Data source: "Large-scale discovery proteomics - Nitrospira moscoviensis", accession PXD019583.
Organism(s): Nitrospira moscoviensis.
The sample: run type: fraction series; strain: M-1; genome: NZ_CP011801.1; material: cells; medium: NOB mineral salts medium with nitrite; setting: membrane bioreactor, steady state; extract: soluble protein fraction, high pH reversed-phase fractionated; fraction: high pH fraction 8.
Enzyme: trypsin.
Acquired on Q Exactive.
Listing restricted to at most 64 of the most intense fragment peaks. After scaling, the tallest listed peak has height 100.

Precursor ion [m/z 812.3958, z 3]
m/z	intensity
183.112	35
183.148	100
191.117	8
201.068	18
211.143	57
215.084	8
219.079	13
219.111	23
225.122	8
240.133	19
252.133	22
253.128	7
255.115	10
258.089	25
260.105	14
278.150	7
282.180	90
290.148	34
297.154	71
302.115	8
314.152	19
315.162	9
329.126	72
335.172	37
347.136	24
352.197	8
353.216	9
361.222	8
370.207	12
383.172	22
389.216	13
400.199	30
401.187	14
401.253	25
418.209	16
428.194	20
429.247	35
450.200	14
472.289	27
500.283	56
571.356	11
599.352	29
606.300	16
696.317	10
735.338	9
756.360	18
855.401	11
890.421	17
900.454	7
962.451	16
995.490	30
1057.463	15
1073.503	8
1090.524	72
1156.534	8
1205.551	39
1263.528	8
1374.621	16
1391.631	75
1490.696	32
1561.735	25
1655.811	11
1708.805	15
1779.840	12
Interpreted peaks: 278.15 (y2+ +MK), 335.17 (y3+ +G), 450.20 (y4+ +N(deam)), 606.30 (y5+ +R), 735.34 (y6+ +E), 1090.52 (y10+), 1205.55 (y11+ +D), 1391.63 (y12+ +W), 696.32 (y12++), 1490.70 (y13+ +V), 1561.74 (y14+ +A), 1708.81 (y15+ +F), 1779.84 (y16+ +A), 890.42 (y16++), 995.49 (y18++ +PI), 260.11 (b3+ +AGM), 347.14 (b4+ +S), 1073.50 (y10-NH3+), 329.13 (b4-H2O+), 428.19 (b5-H2O+), 282.18 (internal PIA), 290.15 (internal AFA), 389.22 (internal AFAV), 429.25 (internal PIAF), 500.28 (internal PIAFA), 599.35 (internal PIAFAV)
Putative IDs: {"AGMSVPIAFAVWDGANIERN(deam)GMK": "98%"}
PTMs: deamidation on N20 | Formula: C107H167N29O32S2 | Calculated mass: 2434.1773 Da | Mass error: -4.8 ppm | Matched intensity: 52% | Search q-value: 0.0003 | Organism: Nitrospira moscoviensis | Neutral mass: 2434.166 Da | Residues whose order the peaks leave open: A1-M3, P6-I7, G14-I17, M22-K23